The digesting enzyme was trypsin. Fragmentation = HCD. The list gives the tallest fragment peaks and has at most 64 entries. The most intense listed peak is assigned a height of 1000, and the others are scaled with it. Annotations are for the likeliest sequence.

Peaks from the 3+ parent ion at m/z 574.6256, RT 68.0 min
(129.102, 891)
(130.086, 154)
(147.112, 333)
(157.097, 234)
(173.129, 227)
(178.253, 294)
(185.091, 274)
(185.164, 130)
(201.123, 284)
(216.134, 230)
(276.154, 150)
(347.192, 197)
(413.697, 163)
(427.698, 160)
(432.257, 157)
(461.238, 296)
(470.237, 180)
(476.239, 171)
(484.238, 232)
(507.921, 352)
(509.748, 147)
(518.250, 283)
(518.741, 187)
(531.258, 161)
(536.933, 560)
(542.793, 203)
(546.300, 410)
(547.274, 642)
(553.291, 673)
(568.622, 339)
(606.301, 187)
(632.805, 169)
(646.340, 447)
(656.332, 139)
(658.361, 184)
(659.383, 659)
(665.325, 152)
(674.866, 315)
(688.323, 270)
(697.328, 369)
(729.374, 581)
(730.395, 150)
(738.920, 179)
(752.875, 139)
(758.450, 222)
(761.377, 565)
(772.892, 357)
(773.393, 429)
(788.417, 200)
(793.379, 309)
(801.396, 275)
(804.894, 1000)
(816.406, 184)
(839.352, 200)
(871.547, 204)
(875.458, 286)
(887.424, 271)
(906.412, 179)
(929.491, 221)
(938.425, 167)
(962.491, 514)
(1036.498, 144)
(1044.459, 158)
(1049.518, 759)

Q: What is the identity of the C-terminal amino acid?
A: Residue: lysine (K).

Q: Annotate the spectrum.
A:
y1-H2O	129.102
y1-NH3	130.086
y1	147.112
a2	173.129
b2	201.123
y2	276.154
y3	347.192
y8^2+	461.238
y4	476.239
y13^3+	507.921
y9-H2O^2+	509.748
y14^3+	536.933
y5	547.274
prec-CH4SO^3+	553.291
prec-H2O^3+	568.622
y11^2+	632.805
y6	646.340
y12-CH4SO^2+	665.325
y12-H2O^2+	688.323
y12^2+	697.328
y7-CH4SO	729.374
y13^2+	761.377
y14-CH4SO^2+	772.892
y14-CH4SO^2+ iso1	773.393
y7	793.379
b7	801.396
y14^2+	804.894
b8	929.491
y9	1036.498

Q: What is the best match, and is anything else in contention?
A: LSKEDIDKM[Oxidation]VAEAEK
Conf.: very high
Runners-up: none close